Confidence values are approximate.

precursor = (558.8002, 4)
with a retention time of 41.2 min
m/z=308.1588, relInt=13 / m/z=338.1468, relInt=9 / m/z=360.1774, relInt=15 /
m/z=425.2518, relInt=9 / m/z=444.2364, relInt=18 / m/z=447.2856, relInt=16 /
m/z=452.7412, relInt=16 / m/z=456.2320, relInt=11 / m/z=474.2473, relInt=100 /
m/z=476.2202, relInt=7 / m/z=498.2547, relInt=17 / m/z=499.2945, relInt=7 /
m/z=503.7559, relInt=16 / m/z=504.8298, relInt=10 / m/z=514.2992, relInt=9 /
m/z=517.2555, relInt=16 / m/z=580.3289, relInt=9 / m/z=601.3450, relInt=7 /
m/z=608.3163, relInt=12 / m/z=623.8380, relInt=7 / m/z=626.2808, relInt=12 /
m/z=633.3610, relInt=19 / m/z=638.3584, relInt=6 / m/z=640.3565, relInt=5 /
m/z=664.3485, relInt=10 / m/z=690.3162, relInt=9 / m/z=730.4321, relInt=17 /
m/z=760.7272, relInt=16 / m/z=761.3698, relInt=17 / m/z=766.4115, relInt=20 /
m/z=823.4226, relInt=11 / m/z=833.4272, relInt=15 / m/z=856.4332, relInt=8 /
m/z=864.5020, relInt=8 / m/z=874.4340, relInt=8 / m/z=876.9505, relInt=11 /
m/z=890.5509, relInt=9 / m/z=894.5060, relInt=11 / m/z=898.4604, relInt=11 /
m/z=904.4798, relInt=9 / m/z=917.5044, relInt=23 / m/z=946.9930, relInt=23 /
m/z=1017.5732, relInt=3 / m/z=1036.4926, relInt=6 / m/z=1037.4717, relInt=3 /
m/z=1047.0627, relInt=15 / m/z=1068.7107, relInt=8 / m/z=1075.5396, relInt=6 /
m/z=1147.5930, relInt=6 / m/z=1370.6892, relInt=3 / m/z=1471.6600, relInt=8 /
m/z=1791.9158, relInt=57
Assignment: KAHEAAPAGAELVLLATDPMAR [90%]
Elemental formula: C97H162N28O30S | Mass error: -0.7 ppm | Explained intensity: 30% | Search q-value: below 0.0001 | Observed mass: 2231.172 Da | Residues whose order the peaks leave open: K1-A6, P7-G9, L12-L14, T17-D18, P19-R22
Peak labels:
y4 474.25
y7 761.37
b10++ 452.74
b11++ 517.26
b9 833.43
b6 608.32
b10 904.48
int(AHE) 338.15
y6 690.32
y8 874.43
y8-H2O 856.43

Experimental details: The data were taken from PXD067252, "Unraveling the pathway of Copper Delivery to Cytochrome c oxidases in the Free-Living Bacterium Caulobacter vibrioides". The sample originates from Caulobacter vibrioides NA1000. The sample: strain: NA1000; material: whole cells. Enzyme: trypsin. Instrument | timsTOF Pro.